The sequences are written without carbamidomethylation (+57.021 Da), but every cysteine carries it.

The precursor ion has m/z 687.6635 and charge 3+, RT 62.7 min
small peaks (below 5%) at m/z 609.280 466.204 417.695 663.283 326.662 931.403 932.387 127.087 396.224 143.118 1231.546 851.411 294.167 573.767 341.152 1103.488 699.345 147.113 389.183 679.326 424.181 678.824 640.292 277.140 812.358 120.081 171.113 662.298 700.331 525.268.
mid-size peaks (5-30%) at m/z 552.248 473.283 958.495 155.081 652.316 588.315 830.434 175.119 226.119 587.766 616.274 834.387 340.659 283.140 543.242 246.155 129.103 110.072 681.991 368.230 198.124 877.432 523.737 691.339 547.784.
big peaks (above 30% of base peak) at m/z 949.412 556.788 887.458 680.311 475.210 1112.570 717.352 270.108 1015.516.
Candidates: {"HREEGAPGDPGAGLEDNLAR": 0.99}
Elemental formula: C84H133N29O32 | Bond coverage: 16 of 19 | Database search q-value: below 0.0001 | Measured neutral mass: 2059.969 Da | Stretches of unproven order: H1-R2, N17-L18
Interpreted peaks:
ion	m/z
immonium H	110.072
PG-CO internal	127.087
GL-CO internal	143.118
PG internal	155.081
GL internal	171.113
y(1)	175.119
GAP internal	226.119
y(2)	246.155
PGD internal	270.108
b(2)-NH3	277.140
GAPG internal	283.140
b(2)	294.167
b(6)++	340.659
b(7)++	389.183
PGAGL internal	396.224
b(8)++	417.695
PGDPG internal	424.181
b(9)-H2O++	466.204
y(4)	473.283
b(9)++	475.210
b(10)++	523.737
PGAGLE internal	525.268
b(11)-H2O++	543.242
y(11)-H2O++	547.784
b(4)	552.248
y(11)++	556.788
b(12)++	587.766
y(5)	588.315
b(5)	609.280
b(13)++	616.274
a(6)	652.316
b(6)-H2O	662.298
b(6)-NH3	663.283
b(6)	680.311
p-NH3+++	681.991
y(14)++	691.339
y(6)-H2O	699.345
y(6)-NH3	700.331
y(6)	717.352
y(7)	830.434
b(8)	834.387
y(8)	887.458
b(9)-H2O	931.403
b(9)-NH3	932.387
b(9)	949.412
y(9)	958.495
y(10)	1015.516
b(11)	1103.488
y(11)	1112.570
b(13)	1231.546

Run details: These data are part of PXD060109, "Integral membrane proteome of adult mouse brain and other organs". The sample is from Mus musculus. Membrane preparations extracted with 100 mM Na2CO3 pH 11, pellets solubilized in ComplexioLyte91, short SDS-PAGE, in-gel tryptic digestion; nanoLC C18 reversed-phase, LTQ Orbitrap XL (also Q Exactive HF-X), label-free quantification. Experimental condition: genotype: wild type; material: kidney; extract: integral membrane fraction (carbonate-extracted); time: adult. Digestion of the proteins employed trypsin.